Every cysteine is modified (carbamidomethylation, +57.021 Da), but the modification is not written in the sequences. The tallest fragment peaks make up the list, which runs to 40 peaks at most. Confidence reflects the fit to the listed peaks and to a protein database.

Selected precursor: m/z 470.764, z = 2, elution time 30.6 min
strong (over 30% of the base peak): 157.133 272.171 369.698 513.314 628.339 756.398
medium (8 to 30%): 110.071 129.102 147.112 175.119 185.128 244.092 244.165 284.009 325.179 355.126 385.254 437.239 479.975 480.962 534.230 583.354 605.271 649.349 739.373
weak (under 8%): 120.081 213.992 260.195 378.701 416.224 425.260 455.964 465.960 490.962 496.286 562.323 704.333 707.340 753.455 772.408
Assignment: AIQDQLPR (very strong)
Calculated monoisotopic mass: 939.5138 Da; Neutral mass: 939.513 Da; Order not fixed by the main ion series: A1-I2
Ions assigned:
a2	157.133
y1	175.119
b2	185.128
internal QD	244.092
y2	272.171
y6-H2O^2	369.698
y6^2	378.701
y3	385.254
y4-NH3	496.286
y4	513.314
y5	628.339
y6-NH3	739.373
y6	756.398

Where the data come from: The biological source of the sample is Homo sapiens. Proteins were proteolysed with trypsin. Method used for fragmentation: HCD.